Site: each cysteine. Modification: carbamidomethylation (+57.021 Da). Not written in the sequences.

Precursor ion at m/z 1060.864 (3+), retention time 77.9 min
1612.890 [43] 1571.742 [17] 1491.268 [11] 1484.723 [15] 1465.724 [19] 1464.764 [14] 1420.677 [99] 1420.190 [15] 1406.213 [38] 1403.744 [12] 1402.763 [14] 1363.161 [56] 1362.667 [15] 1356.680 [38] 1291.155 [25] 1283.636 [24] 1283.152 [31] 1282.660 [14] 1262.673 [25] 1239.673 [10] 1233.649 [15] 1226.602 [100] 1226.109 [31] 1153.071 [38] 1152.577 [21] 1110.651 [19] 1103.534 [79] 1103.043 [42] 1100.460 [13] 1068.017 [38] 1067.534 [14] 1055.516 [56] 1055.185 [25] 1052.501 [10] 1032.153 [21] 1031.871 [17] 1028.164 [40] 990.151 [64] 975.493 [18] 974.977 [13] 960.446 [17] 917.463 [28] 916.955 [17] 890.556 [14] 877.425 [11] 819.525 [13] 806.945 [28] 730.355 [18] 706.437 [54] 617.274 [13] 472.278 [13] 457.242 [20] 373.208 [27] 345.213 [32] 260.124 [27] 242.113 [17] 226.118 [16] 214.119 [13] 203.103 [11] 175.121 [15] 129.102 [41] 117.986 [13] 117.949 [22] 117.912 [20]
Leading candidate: VNKDCIFVAWDRPDSDGGSPITGYLIER
Est. probability: 0.90
Next best: none found
Modifications: only the fixed ones
Theoretical neutral mass: 3179.5346 Da
Intensity explained: 28%
Bond coverage: 12 of 27
Measured neutral mass: 3179.570 Da
Residues the ladder does not order: V1-N2, W10-D11, R12-D14, S15-D16, G17-E27
Fragment assignments: 1055.516: parent-NH3+++ iso1, 1103.043: y20++, 1153.071: y21++ iso1, 1226.109: y22++, 1283.152: y23++ iso1, 917.463: y17++ iso1, 1262.673: y12, 1055.185: parent-NH3+++, 1152.577: y21++, 457.242: b4, 730.355: b6, 916.955: y17++, 1420.190: y25++, 1362.667: y24++, 175.121: y1, 1067.534: y19++, 1464.764: y14, 1282.660: y23++, 617.274: b5, 214.119: b2, 877.425: b7

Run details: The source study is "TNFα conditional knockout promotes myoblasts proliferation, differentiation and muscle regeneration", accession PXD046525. The sample under study is from Mus musculus. Sample conditions: material: primary myoblasts; genotype: floxed control (Tnf flox); time: 2 days differentiation; extract: nuclear protein fraction. The digestion used trypsin. The fragmentation method was HCD, and the measurements were made on Orbitrap Exploris 480.